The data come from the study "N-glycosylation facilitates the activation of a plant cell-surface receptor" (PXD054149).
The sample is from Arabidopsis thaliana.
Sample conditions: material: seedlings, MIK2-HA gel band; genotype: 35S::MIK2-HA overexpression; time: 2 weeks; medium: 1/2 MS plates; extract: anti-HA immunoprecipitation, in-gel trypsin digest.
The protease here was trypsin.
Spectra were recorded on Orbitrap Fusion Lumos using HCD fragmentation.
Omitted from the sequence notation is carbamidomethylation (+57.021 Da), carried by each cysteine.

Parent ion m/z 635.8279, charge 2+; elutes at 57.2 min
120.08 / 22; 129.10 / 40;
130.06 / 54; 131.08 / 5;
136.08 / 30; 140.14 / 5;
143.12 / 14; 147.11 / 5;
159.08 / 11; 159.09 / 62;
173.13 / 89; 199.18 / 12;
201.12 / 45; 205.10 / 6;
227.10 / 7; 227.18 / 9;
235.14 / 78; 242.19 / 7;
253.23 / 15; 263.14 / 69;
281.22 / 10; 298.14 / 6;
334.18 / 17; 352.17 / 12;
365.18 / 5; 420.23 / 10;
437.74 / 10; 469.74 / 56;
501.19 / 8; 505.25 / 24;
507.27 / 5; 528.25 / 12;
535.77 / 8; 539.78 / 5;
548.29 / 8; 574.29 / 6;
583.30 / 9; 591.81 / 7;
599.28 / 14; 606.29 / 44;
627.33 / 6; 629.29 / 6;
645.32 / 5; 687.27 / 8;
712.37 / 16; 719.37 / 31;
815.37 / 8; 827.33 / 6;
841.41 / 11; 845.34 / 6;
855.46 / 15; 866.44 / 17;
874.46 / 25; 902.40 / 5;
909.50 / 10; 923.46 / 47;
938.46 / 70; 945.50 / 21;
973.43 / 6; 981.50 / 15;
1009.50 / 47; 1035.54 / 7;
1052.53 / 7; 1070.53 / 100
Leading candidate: TVFGFLGECLK [high, 99%]
Mods: only the fixed ones | Calculated monoisotopic mass: 1269.6427 Da | Share of listed intensity explained: 36% | Order not shown by the fragments: T1-V2, G7-E8, C9-L10
Fragment matches:
120.08 / 22 imm(F); 129.10 / 40 y1-H2O;
130.06 / 54 unassigned; 131.08 / 5 unassigned;
136.08 / 30 unassigned; 140.14 / 5 unassigned;
143.12 / 14 unassigned; 147.11 / 5 y1;
159.08 / 11 unassigned; 159.09 / 62 unassigned;
173.13 / 89 a2; 199.18 / 12 unassigned;
201.12 / 45 b2; 205.10 / 6 unassigned;
227.10 / 7 unassigned; 227.18 / 9 unassigned;
235.14 / 78 unassigned; 242.19 / 7 y2-H2O;
253.23 / 15 unassigned; 263.14 / 69 unassigned;
281.22 / 10 unassigned; 298.14 / 6 unassigned;
334.18 / 17 unassigned; 352.17 / 12 int FGF;
365.18 / 5 unassigned; 420.23 / 10 y3;
437.74 / 10 unassigned; 469.74 / 56 unassigned;
501.19 / 8 unassigned; 505.25 / 24 unassigned;
507.27 / 5 unassigned; 528.25 / 12 unassigned;
535.77 / 8 y9++; 539.78 / 5 unassigned;
548.29 / 8 unassigned; 574.29 / 6 unassigned;
583.30 / 9 unassigned; 591.81 / 7 unassigned;
599.28 / 14 unassigned; 606.29 / 44 y5;
627.33 / 6 unassigned; 629.29 / 6 unassigned;
645.32 / 5 unassigned; 687.27 / 8 unassigned;
712.37 / 16 unassigned; 719.37 / 31 y6;
815.37 / 8 unassigned; 827.33 / 6 unassigned;
841.41 / 11 unassigned; 845.34 / 6 unassigned;
855.46 / 15 unassigned; 866.44 / 17 y7;
874.46 / 25 unassigned; 902.40 / 5 unassigned;
909.50 / 10 unassigned; 923.46 / 47 y8;
938.46 / 70 unassigned; 945.50 / 21 unassigned;
973.43 / 6 unassigned; 981.50 / 15 unassigned;
1009.50 / 47 unassigned; 1035.54 / 7 unassigned;
1052.53 / 7 y9-H2O; 1070.53 / 100 y9